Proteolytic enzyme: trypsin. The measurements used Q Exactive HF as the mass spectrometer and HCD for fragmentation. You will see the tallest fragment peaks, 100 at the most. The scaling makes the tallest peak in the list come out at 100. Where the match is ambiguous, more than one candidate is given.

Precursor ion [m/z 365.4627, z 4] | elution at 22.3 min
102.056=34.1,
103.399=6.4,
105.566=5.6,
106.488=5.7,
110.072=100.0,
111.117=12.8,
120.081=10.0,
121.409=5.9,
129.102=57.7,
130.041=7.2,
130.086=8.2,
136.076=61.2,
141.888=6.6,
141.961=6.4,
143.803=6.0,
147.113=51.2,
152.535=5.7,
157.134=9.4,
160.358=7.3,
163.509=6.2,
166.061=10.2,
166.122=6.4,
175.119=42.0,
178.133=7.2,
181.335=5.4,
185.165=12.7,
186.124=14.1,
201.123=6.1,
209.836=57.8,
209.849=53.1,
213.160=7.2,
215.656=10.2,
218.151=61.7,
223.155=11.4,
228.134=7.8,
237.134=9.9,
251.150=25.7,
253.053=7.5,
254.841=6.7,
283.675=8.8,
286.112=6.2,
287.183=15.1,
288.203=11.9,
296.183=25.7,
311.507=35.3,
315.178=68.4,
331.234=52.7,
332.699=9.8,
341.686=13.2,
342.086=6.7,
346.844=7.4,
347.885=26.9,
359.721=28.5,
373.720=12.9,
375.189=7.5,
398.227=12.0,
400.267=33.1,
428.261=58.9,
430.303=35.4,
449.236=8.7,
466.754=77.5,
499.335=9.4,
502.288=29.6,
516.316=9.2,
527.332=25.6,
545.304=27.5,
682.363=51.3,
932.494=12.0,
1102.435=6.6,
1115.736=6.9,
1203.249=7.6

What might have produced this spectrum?
RSALVHLHEQIR
Probability: 99%

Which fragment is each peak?
175.119: y1, 288.203: y2, 545.304: y4, 682.363: y5, 341.686: y5^2, 398.227: y6^2, 466.754: y7^2, 311.507: y7^3, 315.178: b3, 428.261: b4, 527.332: b5, 332.699: b6^2, 287.183: a3, 400.267: a4, 499.335: a5, 102.056: E immonium, 110.072: H immonium

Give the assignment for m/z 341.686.
m/z 341.686 represents y5^2, namely the last 5 residues (HEQIR), charge 2+.

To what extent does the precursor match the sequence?
The m/z calculates to 365.4627, so the error is +0.1 ppm.